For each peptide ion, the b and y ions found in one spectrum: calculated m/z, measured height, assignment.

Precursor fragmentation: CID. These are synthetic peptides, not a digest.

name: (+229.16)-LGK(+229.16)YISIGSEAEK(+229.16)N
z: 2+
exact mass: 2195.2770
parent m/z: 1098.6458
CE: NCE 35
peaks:
* {343.254, 5} [b1]
* {400.276, 2} [b2]
* {490.319, 15} [y2]
* {617.402, 1} [b7(2+)]
* {619.361, 7} [y3]
* {645.913, 1} [b8(2+)]
* {689.429, 2} [b9(2+)]
* {690.398, 17} [y4]
* {753.950, 6} [b10(2+)]
* {757.534, 26} [b3]
* {789.469, 2} [b11(2+)]
* {819.441, 5} [y5]
* {853.990, 11} [b12(2+)]
* {899.012, 3} [y12(2+)]
* {906.473, 8} [y6]
* {920.597, 40} [b4]
* {927.522, 41} [y13(2+)]
* {963.494, 47} [y7]
* {1032.619, 100} [b13(2+)]
* {1033.681, 60} [b5]
* {1076.578, 18} [y8]
* {1120.713, 24} [b6]
* {1163.611, 36} [y9]
* {1233.797, 38} [b7]
* {1276.695, 13} [y10]
* {1290.819, 11} [b8]
* {1377.851, 4} [b9]
* {1439.758, 13} [y11]
* {1506.893, 26} [b10]
* {1577.930, 8} [b11]
* {1706.973, 27} [b12]
* {1854.037, 5} [y13]

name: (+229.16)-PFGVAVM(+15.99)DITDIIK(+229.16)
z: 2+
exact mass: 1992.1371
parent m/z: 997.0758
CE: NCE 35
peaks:
* {376.276, 47} [y1]
* {474.291, 17} [b2]
* {489.360, 23} [y2]
* {531.313, 31} [b3]
* {602.444, 100} [y3]
* {630.381, 49} [b4]
* {701.418, 49} [b5]
* {717.471, 14} [y4]
* {800.487, 56} [b6]
* {818.518, 21} [y5]
* {833.968, 1} [y13(2+)]
* {931.603, 59} [y6]
* {947.522, 20} [b7]
* {1046.630, 20} [y7]
* {1062.549, 32} [b8]
* {1175.633, 10} [b9]
* {1193.665, 15} [y8]
* {1276.681, 5} [b10]
* {1292.733, 10} [y9]
* {1363.770, 19} [y10]
* {1391.708, 30} [b11]
* {1462.839, 3} [y11]
* {1504.792, 9} [b12]
* {1519.860, 6} [y12]
* {1617.876, 14} [b13]
* {1666.929, 2} [y13]

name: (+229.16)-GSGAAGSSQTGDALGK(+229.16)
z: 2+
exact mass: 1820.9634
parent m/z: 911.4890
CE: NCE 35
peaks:
* {287.192, 2} [b1]
* {374.224, 5} [b2]
* {376.276, 7} [y1]
* {431.245, 6} [b3]
* {433.297, 21} [y2]
* {502.282, 16} [b4]
* {546.381, 12} [y3]
* {573.319, 15} [b5]
* {617.418, 90} [y4]
* {630.341, 7} [b6]
* {717.373, 12} [b7]
* {732.445, 4} [y5]
* {789.467, 16} [y6]
* {804.405, 8} [b8]
* {890.514, 16} [y7]
* {932.464, 11} [b9]
* {1018.573, 5} [y8]
* {1033.511, 9} [b10]
* {1090.533, 3} [b11]
* {1105.605, 11} [y9]
* {1192.637, 9} [y10]
* {1205.560, 100} [b12]
* {1249.659, 25} [y11]
* {1276.597, 13} [b13]
* {1320.696, 13} [y12]
* {1389.681, 17} [b14]
* {1391.733, 3} [y13]
* {1446.702, 7} [b15]
* {1448.754, 6} [y14]
* {1535.786, 3} [y15]

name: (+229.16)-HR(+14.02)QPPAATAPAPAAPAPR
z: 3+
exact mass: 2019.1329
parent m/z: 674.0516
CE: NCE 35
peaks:
* {269.177, 2} [b2(2+)]
* {272.172, 2} [y2]
* {333.206, 5} [b3(2+)]
* {340.198, 14} [y7(2+)]
* {343.209, 1} [y3]
* {367.229, 2} [b1]
* {375.716, 3} [y8(2+)]
* {381.732, 3} [b4(2+)]
* {424.243, 8} [y9(2+)]
* {430.259, 2} [b5(2+)]
* {440.262, 10} [y4]
* {459.761, 1} [y10(2+)]
* {465.777, 11} [b6(2+)]
* {501.296, 12} [b7(2+)]
* {510.285, 3} [y11(2+)]
* {511.299, 8} [y5]
* {537.346, 3} [b2]
* {545.804, 2} [y12(2+)]
* {551.820, 44} [b8(2+)]
* {581.322, 3} [y13(2+)]
* {582.336, 6} [y6]
* {587.338, 100} [b9(2+)]
* {635.865, 11} [b10(2+)]
* {665.404, 32} [b3]
* {679.389, 15} [y7]
* {742.404, 2} [y16(2+)]
* {750.426, 7} [y8]
* {755.428, 6} [b13(2+)]
* {762.457, 1} [b4]
* {790.947, 11} [b14(2+)]
* {827.463, 5} [y17(2+)]
* {839.473, 4} [b15(2+)]
* {847.478, 79} [y9]
* {859.510, 3} [b5]
* {874.992, 4} [b16(2+)]
* {918.516, 7} [y10]
* {923.518, 6} [b17(2+)]
* {930.547, 2} [b6]
* {1001.584, 4} [b7]
* {1019.563, 5} [y11]
* {1090.600, 2} [y12]
* {1102.632, 3} [b8]
* {1173.669, 14} [b9]
* {1341.759, 1} [b11]
* {1355.743, 2} [y15]

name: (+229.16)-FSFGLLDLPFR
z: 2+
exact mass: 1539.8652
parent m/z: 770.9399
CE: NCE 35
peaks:
* {377.239, 4} [b1]
* {419.240, 5} [y3]
* {464.271, 3} [b2]
* {532.324, 100} [y4]
* {611.339, 3} [b3]
* {647.351, 2} [y5]
* {668.361, 3} [b4]
* {760.435, 1} [y6]
* {781.445, 5} [b5]
* {894.529, 4} [b6]
* {930.541, 4} [y8]
* {1009.556, 91} [b7]
* {1077.609, 3} [y9]
* {1122.640, 9} [b8]
* {1164.641, 7} [y10]
* {1366.761, 1} [b10]

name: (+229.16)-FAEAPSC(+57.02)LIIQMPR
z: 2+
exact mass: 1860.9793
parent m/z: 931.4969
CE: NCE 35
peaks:
* {272.172, 2} [y2]
* {377.239, 19} [b1]
* {403.212, 3} [y3]
* {435.765, 1} [y7(2+)]
* {448.276, 20} [b2]
* {531.271, 5} [y4]
* {559.296, 1} [y9(2+)]
* {577.318, 66} [b3]
* {607.823, 1} [y10(2+)]
* {644.355, 13} [y5]
* {648.355, 57} [b4]
* {707.863, 1} [y12(2+)]
* {743.381, 4} [y13(2+)]
* {745.408, 4} [b5]
* {757.439, 10} [y6]
* {832.440, 10} [b6]
* {870.523, 8} [y7]
* {992.471, 9} [b7]
* {1030.554, 5} [y8]
* {1105.555, 19} [b8]
* {1117.586, 8} [y9]
* {1214.638, 100} [y10]
* {1218.639, 15} [b9]
* {1285.676, 53} [y11]
* {1331.723, 8} [b10]
* {1414.718, 16} [y12]
* {1459.782, 8} [b11]
* {1485.755, 25} [y13]
* {1590.822, 6} [b12]
* {1687.875, 3} [b13]